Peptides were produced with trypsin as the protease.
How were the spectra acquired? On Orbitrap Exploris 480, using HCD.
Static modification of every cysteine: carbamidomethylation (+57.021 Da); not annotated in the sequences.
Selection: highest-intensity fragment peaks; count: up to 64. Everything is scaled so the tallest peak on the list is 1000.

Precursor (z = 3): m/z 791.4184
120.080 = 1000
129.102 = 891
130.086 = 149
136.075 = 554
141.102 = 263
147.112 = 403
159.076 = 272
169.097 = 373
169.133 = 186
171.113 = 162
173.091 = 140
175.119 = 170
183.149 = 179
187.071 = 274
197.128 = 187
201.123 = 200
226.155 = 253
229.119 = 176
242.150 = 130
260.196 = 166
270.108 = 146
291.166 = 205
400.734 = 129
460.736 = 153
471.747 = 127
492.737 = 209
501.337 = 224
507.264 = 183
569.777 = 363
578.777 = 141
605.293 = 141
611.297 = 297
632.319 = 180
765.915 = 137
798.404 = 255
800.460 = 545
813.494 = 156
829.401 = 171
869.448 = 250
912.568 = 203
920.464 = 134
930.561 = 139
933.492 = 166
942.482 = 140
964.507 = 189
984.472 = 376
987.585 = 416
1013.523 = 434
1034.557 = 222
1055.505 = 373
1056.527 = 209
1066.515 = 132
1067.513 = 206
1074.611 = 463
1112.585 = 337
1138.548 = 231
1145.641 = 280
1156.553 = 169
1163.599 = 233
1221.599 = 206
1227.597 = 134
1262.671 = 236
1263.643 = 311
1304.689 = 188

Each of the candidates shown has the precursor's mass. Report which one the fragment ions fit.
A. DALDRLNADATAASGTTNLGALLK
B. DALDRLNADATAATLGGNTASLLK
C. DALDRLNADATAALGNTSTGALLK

The peptide is DALDRLNADATAASGTTNLGALLK (A). b and y ions with a match: 16 for A, 13 for B and 14 for C.

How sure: confident
Fragment annotation:
ion	m/z
y1-H2O	129.102
y1-NH3	130.086
y1	147.112
a2	159.076
b2	187.071
internal LGA	242.150
y2	260.196
b9^2	492.737
y5	501.337
b11-H2O^2	569.777
b11^2	578.777
b12-H2O^2	605.293
b7	798.404
b8	869.448
y9	930.561
b9	984.472
y10	987.585
b10	1055.505
y11	1074.611
b11-H2O	1138.548
y12	1145.641
b11	1156.553
b12	1227.597
Probably co-isolated: VKDDLQELAVVESFPTKIEGR [z=3] - y1 175.119, y7 800.460, y9 1034.557, y10 1163.599, y11 1262.671